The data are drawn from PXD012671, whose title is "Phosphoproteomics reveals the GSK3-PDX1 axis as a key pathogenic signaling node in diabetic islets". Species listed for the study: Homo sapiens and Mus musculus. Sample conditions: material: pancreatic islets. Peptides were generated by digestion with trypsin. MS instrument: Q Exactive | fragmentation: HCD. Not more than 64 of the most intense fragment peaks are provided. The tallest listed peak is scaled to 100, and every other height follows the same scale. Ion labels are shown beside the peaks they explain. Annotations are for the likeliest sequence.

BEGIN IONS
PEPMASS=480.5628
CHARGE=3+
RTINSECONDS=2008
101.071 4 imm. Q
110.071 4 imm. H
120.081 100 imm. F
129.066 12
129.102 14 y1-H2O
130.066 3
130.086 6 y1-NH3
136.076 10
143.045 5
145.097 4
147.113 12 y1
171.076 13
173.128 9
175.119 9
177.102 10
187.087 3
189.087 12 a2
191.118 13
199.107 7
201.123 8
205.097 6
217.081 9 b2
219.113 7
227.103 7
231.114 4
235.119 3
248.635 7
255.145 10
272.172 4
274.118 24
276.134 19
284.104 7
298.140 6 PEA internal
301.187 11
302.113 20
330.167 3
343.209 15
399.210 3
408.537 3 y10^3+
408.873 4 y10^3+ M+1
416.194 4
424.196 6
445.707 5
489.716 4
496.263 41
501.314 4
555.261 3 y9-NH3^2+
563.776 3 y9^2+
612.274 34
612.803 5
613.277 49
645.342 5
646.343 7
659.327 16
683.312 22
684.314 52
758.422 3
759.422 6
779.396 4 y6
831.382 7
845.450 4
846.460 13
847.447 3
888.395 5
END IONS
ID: TDPEAFHQHMVK
Match confidence: 0.90
Modifications: none
Chemical formula: C63H94N18O19S
Monoisotopic mass: 1438.6663 Da
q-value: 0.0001
Protein: NBAS subunit of NRZ tethering complex (NBAS, A2RRP1)
Order not fixed by the main ion series: T1-D2, E4-F6, H7-V11